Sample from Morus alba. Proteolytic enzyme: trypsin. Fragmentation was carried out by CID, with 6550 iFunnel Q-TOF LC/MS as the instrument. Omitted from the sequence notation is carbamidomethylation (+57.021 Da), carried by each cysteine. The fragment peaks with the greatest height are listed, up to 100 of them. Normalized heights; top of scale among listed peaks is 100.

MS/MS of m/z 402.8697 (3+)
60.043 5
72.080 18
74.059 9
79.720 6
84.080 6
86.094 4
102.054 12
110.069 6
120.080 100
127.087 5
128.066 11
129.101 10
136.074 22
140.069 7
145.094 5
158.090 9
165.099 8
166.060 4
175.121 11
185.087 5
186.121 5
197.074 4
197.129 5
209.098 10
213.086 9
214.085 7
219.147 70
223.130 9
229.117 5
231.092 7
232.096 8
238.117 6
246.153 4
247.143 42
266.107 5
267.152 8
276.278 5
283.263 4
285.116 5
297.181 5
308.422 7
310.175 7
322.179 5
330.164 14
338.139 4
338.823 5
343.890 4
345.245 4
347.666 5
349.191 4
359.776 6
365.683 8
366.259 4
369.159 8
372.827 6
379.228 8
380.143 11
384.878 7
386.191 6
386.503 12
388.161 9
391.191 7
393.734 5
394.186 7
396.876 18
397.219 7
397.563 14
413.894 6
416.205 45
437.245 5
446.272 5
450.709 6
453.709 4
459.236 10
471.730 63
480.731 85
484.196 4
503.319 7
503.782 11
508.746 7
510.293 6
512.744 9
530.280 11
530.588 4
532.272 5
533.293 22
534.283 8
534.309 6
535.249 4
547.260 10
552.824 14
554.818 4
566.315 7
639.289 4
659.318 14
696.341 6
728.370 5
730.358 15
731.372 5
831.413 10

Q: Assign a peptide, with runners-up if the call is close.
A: FVETAEAHFR
Match confidence: secure

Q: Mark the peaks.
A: 72.080 -> immonium V, 74.059 -> immonium T, 102.054 -> immonium E, 110.069 -> immonium H, 120.080 -> immonium F, 158.090 -> y1-NH3, 175.121 -> y1, 219.147 -> a2, 229.117 -> internal VE, 247.143 -> b2, 322.179 -> y2, 330.164 -> y5++, 365.683 -> y6++, 416.205 -> y7++, 459.236 -> y3, 471.730 -> y8-H2O++, 480.731 -> y8++, 530.280 -> y4, 659.318 -> y5, 730.358 -> y6, 831.413 -> y7

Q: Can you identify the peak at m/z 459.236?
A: m/z 459.236 is due to y3, that is, the last 3 residues (HFR), charge 1+.